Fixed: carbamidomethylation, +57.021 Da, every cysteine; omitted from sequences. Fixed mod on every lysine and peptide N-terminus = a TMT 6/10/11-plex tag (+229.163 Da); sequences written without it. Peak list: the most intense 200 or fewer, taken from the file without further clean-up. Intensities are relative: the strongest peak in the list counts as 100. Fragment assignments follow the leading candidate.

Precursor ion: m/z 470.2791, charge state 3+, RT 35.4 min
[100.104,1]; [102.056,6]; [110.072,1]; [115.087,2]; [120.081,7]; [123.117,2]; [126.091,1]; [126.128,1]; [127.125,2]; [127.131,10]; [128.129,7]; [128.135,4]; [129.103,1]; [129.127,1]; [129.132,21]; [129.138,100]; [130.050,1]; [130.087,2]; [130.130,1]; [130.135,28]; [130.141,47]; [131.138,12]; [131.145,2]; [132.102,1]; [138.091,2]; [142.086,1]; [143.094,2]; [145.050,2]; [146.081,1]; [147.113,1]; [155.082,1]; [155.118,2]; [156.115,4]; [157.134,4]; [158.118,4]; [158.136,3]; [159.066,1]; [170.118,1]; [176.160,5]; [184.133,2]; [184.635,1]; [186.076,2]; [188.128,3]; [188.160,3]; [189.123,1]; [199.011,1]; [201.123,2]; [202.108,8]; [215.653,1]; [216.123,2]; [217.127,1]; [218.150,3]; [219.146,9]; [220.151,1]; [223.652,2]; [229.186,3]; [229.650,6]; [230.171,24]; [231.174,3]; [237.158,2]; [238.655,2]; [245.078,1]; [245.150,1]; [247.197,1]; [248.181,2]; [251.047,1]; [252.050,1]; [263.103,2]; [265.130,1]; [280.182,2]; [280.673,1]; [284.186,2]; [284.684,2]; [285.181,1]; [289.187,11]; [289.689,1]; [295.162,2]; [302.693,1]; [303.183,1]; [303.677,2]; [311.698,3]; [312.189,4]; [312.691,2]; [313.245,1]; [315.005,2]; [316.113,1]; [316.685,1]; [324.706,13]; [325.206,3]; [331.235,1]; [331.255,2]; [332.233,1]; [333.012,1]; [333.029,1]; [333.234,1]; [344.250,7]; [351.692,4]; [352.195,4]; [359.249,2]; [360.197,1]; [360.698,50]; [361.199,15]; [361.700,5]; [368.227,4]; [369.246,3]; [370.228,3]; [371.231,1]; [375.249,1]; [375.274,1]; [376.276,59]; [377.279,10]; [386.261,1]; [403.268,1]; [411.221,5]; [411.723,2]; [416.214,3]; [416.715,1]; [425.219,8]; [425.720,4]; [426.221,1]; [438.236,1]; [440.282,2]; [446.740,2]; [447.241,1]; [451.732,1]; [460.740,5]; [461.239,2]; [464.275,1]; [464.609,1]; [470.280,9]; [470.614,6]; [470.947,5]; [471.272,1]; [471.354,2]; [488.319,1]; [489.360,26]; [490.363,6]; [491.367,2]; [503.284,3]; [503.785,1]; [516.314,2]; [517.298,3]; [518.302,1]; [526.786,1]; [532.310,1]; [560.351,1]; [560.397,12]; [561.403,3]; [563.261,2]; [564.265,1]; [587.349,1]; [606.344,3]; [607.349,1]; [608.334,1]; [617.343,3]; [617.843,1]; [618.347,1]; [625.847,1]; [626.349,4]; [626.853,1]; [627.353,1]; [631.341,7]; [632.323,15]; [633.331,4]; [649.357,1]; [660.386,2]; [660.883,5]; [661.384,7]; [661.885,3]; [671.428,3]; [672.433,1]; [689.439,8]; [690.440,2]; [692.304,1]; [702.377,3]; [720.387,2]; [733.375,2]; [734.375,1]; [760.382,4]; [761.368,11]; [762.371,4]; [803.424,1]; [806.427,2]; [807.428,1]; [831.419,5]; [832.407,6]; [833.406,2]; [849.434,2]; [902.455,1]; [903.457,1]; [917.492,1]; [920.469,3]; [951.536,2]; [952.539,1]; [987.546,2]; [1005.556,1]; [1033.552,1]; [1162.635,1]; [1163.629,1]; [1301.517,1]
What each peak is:
- immonium E, 102.06
- reporter ion, 126.13
- reporter ion, 127.13
- reporter ion, 127.13
- reporter ion, 128.13
- reporter ion, 128.14
- reporter ion, 129.13
- reporter ion, 129.13
- reporter ion, 129.14
- reporter ion, 130.13
- reporter ion, 130.14
- reporter ion, 130.14
- reporter ion, 131.14
- reporter ion, 131.15
- tag ion, 230.17
- tag ion isotope, 231.17
- y1-NH3, 359.25
- y1, 376.28
- y1 isotope, 377.28
- prec-H2O+++, 464.28
- prec-H2O+++ isotope, 464.61
- prec+++, 470.28
- prec+++ isotope, 470.61
- prec+++ 2nd isotope, 470.95
- y2, 489.36
- y2 isotope, 490.36
- y2 2nd isotope, 491.37
- y3, 560.40
- y3 isotope, 561.40
- b3, 606.34
- b3 isotope, 607.35
- y4-H2O, 671.43
- y4-H2O isotope, 672.43
- y4, 689.44
- y4 isotope, 690.44
- b4-H2O, 702.38
- b4, 720.39
- b5-H2O, 831.42
- b5-NH3, 832.41
- b5-NH3 isotope, 833.41
- b5, 849.43
- b6-H2O, 902.46
- b6-H2O isotope, 903.46
- b6, 920.47
- a7, 1005.56
- b7, 1033.55
Interpretation: NYVNEALK 0.98
Elemental formula: C58[13C]8H107N13[15N]2O18
Intensity explained: 52%
Source protein: Klotho (Kl, O35082)
Location: 895-902
Observed mass: 1407.815 Da
Order taken from the database: N1-V3

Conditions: The sample originates from Mus musculus. Muscle cryosections lysed in SDS, filter-aided digestion with trypsin, TMT10plex labelling, IPG-IEF pH 3.7-4.9 peptide fractionation; nanoLC C18 with DMSO/formic acid gradient, Q Exactive data-dependent top-5 HCD. The digesting enzyme was trypsin. Acquisition: HCD on Q Exactive.